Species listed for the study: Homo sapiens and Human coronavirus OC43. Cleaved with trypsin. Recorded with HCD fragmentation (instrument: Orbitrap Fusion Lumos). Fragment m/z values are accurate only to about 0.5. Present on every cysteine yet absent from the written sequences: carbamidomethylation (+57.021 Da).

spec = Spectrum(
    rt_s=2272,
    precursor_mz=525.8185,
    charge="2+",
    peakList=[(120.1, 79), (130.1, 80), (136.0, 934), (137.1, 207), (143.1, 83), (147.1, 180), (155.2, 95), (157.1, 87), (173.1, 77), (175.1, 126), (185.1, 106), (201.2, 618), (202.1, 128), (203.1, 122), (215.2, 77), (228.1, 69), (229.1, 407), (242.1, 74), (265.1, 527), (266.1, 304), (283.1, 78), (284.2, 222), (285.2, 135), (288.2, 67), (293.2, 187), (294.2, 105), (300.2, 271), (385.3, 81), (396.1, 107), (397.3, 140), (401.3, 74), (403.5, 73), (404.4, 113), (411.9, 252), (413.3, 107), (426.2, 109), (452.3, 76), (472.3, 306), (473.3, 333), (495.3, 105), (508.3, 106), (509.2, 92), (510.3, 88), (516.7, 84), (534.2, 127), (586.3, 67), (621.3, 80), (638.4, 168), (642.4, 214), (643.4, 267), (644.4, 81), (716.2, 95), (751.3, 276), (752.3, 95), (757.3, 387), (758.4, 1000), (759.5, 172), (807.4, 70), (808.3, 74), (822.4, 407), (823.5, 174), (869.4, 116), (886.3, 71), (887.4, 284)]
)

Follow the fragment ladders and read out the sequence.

The precursor, m/z 525.8185 with charge state 2+, has neutral mass 1049.622 Da.

y series | from C-terminus | start H2O + H+ (19.018):
y1 147.1: +128.1 = K/Q
y2 284.2: +137.1 = H
y3 397.3: +113.1 = L/I
y4 510.3: +113.0 = L/I
y5 638.4: +128.1 = K/Q
y6 751.3: +112.9 = L/I
y7 822.4: +71.1 = A
Taking the last y ion from MH+ leaves 228.2 = a mass that would fit D + L/I, or E + V, or M + P, or N + N

Stepping through the b ions from the N-terminus, beginning from a proton (1.007):
b2 229.1: +228.1 = a mass that would fit D + L/I, or E + V, or M + P, or N + N
b3 300.2: +71.1 = A
b4 413.3: +113.1 = L/I

Combined: [228.1]AL(K/Q)LLH(K/Q). These steps give only the mass of each gap. L stands for leucine or isoleucine, which have the same mass.

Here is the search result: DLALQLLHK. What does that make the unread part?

- DL: calculated 228.111, observed 228.1
The peptide's calculated mass is 1049.623 Da.

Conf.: 0.99
Assigned peaks: y(1) = 147.1, y(2) = 284.2, y(3) = 397.3, y(4) = 510.3, y(5) = 638.4, y(6) = 751.3, y(7) = 822.4, y(7)^2 = 411.9, b(2) = 229.1, b(3) = 300.2, b(4) = 413.3, y(1)-17 = 130.1, b(3)-17 = 283.1, b(8)-17 = 887.4, a(2) = 201.2, precursor-18^2 = 516.7, y(6) iso1 = 752.3, y(7) iso1 = 823.5